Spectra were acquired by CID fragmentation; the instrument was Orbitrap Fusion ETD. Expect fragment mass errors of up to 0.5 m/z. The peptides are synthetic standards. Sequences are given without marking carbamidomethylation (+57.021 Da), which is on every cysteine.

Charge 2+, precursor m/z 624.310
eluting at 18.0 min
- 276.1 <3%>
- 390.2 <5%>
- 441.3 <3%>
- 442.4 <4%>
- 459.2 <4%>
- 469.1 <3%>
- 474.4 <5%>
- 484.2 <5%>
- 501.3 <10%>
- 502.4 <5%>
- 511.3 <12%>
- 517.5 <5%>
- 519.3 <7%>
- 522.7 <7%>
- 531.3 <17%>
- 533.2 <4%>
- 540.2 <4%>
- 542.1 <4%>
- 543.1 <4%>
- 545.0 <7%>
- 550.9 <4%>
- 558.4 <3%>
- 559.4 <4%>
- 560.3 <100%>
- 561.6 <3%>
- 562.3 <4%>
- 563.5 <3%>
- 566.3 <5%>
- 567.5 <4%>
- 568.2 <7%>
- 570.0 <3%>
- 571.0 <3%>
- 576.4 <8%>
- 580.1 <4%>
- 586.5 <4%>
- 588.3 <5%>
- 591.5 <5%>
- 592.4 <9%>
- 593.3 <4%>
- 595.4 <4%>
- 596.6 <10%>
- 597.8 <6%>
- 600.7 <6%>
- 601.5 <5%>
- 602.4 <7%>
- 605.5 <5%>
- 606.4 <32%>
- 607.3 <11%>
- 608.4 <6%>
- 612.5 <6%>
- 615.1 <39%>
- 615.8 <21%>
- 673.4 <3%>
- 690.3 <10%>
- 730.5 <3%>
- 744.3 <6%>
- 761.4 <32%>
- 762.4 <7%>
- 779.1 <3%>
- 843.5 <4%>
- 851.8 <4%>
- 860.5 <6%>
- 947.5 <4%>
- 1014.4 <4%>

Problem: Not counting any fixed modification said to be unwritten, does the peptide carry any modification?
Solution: Negative.

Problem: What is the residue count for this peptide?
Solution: Peptide length = 11 residues.

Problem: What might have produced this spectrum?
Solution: {"GENSVANWRSK": "99%"}

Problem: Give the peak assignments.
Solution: 390.2 y3 | 469.1 b5-H2O | 531.3 y9²⁺ | 540.2 b6-H2O | 576.4 y4 | 615.1 p-H2O²⁺ | 673.4 y5-NH3 | 690.3 y5 | 744.3 y6-NH3 | 761.4 y6 | 762.4 y6 isotope | 860.5 y7 | 947.5 y8 | 1014.4 b9

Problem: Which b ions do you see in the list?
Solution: b9.